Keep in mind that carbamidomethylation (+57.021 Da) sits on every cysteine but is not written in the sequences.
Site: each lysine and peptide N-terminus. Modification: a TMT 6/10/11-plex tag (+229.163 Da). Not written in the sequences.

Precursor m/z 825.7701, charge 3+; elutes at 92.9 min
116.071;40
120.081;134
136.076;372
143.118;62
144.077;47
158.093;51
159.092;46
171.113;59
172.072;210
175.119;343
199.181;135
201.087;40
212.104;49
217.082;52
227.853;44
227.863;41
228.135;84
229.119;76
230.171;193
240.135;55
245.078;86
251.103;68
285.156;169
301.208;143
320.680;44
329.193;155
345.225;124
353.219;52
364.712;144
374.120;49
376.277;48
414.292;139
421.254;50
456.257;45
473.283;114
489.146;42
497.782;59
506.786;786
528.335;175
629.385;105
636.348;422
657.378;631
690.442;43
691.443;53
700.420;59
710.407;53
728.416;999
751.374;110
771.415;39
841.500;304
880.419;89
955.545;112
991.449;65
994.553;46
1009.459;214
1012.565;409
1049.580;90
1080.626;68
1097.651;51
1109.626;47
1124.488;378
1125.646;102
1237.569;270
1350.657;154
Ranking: {"AINEALNGLLIDEEDYQGLR": "99%"}
Modified residues: only the fixed ones
Precursor error: +1.2 ppm
Explained intensity: 76%
Backbone bonds with an ion: 18 of 19
Source protein: Clathrin heavy chain (Chc, P29742)
Protein positions: 1463-1482
Organism: Drosophila melanogaster
Order not shown by the fragments: G18-L19
Fragment assignments: b5 728.416 | b4 657.378 | y5 636.348 | b8 1012.565 | y9 1124.488 | imm(Y) 136.076 | y1 175.119 | b6 841.500 | y10 1237.569 | y8 1009.459 | int. NG 172.072 | cleaved tag 230.171 | b3 528.335 | int. LNG 285.156 | y11 1350.657 | b1 301.208 | b2 414.292 | y3 345.225 | y4 473.283 | b7 955.545 | y6 751.374 | a4 629.385 | b9 1125.646 | y7 880.419 | int. DE 245.078 | int. IN 228.135 | int. ID 229.119 | y8-H2O 991.449 | int. GL-CO 143.118 | int. GL 171.113 | a5 700.420 | b5-H2O 710.407 | int. DE-CO 217.082 | y1-NH3 158.093 | a9 1097.651 | int. DEE 374.120 | int. NG-CO 144.077 | b8-H2O 994.553 | y4-NH3 456.257 | int. DEED 489.146 | int. EA 201.087

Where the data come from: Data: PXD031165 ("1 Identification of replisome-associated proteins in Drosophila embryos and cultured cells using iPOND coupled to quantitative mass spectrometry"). The sample analysed here came from Drosophila melanogaster. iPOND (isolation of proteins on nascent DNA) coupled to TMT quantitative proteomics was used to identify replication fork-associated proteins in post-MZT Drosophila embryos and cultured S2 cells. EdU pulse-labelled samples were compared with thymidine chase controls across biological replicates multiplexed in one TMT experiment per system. Sample details: extract: iPOND streptavidin pull-down of EdU-labelled nascent chromatin; multiplexed conditions: EdU pulse and thymidine chase replicates. Digestion enzyme: trypsin. Fragmentation technique: HCD.